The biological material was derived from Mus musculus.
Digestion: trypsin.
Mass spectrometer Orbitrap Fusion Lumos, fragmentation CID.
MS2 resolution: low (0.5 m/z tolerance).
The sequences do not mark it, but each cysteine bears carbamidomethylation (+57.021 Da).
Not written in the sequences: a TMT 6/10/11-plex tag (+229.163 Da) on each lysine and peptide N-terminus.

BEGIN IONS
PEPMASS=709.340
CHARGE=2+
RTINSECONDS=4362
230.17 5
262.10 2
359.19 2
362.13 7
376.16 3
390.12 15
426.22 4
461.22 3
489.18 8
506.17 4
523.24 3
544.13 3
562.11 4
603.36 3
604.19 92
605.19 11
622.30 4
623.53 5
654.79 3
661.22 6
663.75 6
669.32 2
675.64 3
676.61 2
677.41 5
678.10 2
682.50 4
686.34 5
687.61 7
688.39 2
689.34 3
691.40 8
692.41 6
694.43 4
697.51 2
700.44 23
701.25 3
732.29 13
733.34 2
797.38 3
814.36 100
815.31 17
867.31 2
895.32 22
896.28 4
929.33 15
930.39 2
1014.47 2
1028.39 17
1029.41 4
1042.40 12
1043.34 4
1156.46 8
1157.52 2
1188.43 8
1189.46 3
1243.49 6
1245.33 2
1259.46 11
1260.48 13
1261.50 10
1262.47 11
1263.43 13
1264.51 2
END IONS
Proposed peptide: CVDGAYFNSR
Probability correct: 99%
Formula: C58[13C]4H93N16[15N]O19S
Theoretical neutral mass: 1416.6659 Da
Share of listed intensity explained: 72%
Cleavages seen: 9 of 9
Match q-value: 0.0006
Protein: Sushi-repeat-containing protein SRPX (Srpx, Q9R0M3)
Measured neutral mass: 1416.665 Da
Residues the ladder does not order: none
Fragment annotation: y2 = 262.10, y3-NH3 = 359.19, a1 = 362.13, y3 = 376.16, b1 = 390.12, a2 = 461.22, b2 = 489.18, y4-NH3 = 506.17, y4 = 523.24, b3 = 604.19, b3 13C = 605.19, b4 = 661.22, y5-NH3 = 669.32, y5 = 686.34, precursor-H2O 2+ = 700.44, b5 = 732.29, b5 13C = 733.34, y7-NH3 = 797.38, y7 = 814.36, y7 13C = 815.31, a6 = 867.31, b6 = 895.32, b6 13C = 896.28, y8 = 929.33, y8 13C = 930.39, y9 = 1028.39, y9 13C = 1029.41, b7 = 1042.40, b7 13C = 1043.34, b8 = 1156.46, b8 13C = 1157.52, b9 = 1243.49